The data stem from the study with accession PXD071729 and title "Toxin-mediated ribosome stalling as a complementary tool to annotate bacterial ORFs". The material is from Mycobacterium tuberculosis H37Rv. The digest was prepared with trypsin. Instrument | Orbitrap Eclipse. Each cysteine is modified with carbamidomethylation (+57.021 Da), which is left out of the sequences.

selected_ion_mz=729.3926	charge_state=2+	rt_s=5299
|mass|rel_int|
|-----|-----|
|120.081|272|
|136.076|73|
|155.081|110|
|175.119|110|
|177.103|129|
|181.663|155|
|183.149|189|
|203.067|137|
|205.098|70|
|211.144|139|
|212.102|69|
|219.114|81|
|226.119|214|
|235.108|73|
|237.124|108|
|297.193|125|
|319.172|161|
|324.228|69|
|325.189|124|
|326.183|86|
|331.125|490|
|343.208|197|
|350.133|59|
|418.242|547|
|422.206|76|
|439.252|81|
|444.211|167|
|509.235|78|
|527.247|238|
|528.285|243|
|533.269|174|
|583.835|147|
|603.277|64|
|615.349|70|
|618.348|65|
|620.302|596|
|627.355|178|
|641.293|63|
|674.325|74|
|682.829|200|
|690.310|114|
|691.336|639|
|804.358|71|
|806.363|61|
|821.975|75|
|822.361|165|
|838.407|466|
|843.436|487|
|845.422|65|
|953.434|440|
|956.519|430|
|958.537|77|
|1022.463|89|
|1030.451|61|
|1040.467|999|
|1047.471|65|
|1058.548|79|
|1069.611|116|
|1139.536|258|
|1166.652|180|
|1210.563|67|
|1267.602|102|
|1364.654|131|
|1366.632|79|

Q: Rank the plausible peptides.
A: GFSPLLDTVGQPAR
Match confidence: 99%
Also possible: -

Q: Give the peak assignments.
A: 175.12 = y1; 343.21 = y3; 528.29 = y5; 627.36 = y6; 843.44 = y8; 956.52 = y9; 1069.61 = y10; 1166.65 = y11; 583.84 = y11 2+; 205.10 = b2; 615.35 = b6; 326.18 = y3-NH3; 618.35 = y12-H2O 2+; 177.10 = a2; 324.23 = int PLL; 439.25 = int PLLD; 120.08 = F immonium

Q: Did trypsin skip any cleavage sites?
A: Missed cleavages: none.

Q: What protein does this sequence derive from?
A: Multidomain regulatory protein Rv1364c (Rv1364c, P9WLZ7), residues 47 to 60.